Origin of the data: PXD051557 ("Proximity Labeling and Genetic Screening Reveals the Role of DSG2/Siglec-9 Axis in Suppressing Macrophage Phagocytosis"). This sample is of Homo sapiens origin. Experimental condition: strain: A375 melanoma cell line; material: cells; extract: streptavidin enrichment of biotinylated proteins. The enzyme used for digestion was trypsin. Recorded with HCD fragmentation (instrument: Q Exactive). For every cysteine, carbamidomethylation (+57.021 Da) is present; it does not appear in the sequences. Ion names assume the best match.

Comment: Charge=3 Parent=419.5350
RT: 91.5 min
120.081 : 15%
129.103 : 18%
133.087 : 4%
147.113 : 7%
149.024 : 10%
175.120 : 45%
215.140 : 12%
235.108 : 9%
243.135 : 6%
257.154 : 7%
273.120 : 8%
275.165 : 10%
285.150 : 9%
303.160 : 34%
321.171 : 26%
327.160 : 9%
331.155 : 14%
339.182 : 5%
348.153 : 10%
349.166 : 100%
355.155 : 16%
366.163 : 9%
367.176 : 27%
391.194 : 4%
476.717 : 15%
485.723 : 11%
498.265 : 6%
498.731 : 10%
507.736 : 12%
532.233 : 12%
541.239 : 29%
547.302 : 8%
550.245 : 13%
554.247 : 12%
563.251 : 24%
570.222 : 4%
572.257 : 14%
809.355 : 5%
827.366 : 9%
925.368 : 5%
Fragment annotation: 175.120: y1; 563.251: y9-H2O++; 572.257: y9++; 215.140: a2; 507.736: y8++; 498.731: y8-H2O++; 273.120: y2-NH3; 243.135: b2; 391.194: y3
ID: IEVIEIMTDR and a calcium ion in place of two protons (+37.947 Da), position not fixed by the fragments [0.40]
Precursor neutral mass: 1255.583 Da